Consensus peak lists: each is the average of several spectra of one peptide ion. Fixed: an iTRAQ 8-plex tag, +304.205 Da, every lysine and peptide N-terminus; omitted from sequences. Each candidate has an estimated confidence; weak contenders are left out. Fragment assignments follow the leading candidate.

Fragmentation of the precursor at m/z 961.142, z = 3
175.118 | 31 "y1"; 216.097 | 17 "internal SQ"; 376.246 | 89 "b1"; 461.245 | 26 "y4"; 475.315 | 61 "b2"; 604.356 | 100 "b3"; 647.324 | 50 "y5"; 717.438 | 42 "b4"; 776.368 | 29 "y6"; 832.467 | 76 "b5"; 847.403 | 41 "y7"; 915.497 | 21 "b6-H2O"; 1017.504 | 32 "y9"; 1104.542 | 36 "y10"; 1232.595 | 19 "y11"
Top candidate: AVELDTESDGSQIQSGLAEWTGQR
Reliability: confident
PTMs: only the fixed ones
Molecular formula: C114[13C]7H193N34[15N]O46
Matched intensity: 100%
Bonds covered: 13 of 23
Source protein: Glutaredoxin-C2 (GRXC2, Q9FNE2)
Stretches of unproven order: T6-I13, G16-L17, T21-Q23

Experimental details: Biological source: Arabidopsis thaliana. Peptides were fragmented with HCD.